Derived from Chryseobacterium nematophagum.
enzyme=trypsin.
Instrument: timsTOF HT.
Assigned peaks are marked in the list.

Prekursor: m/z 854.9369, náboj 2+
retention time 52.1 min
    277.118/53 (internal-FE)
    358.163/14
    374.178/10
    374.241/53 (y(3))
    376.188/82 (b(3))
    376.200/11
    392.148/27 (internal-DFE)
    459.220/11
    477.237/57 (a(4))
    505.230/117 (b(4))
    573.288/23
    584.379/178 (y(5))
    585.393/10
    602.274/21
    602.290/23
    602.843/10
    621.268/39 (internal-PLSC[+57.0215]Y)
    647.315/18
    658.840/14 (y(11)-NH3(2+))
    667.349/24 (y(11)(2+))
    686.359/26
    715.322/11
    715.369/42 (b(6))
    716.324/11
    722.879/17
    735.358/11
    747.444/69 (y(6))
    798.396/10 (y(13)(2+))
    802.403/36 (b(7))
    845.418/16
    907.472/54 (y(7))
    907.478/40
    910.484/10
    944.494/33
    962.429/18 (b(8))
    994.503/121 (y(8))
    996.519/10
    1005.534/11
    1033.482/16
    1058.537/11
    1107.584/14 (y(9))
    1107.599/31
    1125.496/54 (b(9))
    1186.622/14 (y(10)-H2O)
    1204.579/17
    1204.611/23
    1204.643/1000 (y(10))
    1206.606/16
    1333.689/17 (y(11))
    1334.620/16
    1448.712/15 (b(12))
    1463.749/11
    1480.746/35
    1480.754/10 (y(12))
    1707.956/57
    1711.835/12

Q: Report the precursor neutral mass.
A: Neutral mass = 2 × (m/z − 1.00728) = 1707.859 Da.

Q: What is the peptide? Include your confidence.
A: LDFEPLSC[+57.0215]YPIINK
Est. probability: 99%

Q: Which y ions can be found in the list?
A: y3, y5, y6, y7, y8, y9, y10, y11, y12 and y13.

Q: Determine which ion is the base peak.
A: That's y(10) at m/z 1204.643, in other words the last 10 residues (PLSCYPIINK), charge 1+.

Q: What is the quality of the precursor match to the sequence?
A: A theoretical m/z of 854.9344 puts the error at +3.0 ppm.